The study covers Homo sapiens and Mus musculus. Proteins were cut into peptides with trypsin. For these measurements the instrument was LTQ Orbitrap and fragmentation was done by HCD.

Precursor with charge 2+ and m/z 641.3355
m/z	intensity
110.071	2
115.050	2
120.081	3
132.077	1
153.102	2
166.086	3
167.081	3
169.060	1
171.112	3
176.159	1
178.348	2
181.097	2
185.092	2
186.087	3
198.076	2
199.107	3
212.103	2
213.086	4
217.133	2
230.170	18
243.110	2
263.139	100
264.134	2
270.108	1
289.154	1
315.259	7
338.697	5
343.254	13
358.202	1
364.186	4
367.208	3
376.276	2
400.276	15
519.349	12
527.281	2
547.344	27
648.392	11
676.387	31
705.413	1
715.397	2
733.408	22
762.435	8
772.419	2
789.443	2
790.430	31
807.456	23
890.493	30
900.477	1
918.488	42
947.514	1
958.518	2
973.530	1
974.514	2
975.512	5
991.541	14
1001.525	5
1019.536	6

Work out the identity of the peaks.
internal GG: 115.050
imm. F: 120.081
y1: 166.086
internal TP-CO: 171.112
internal TP-H2O: 181.097
internal GQ: 186.087
internal TP: 199.107
intact tag: 230.170
internal GGQ: 243.110
y2: 263.139
a1: 315.259
b1: 343.254
y3: 364.186
b2: 400.276
a3: 519.349
b3: 547.344
a4: 648.392
b4: 676.387
a5: 705.413
b5-H2O: 715.397
b5: 733.408
a6: 762.435
b6-H2O: 772.419
b6: 790.430
a7: 890.493
b7-H2O: 900.477
b7: 918.488
a8: 991.541
b8-H2O: 1001.525
b8: 1019.536

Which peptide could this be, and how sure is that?
1. (+229.16)-LGFEGGQTPF, almost certain, 99%

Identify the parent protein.
Large ribosomal subunit protein uL15m (MRPL15, Q9P015, Homo sapiens), residues 65 to 74; the same sequence is also encoded elsewhere (other genes: 1).

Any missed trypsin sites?
The peptide contains none.

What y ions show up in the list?
y1, y2 and y3.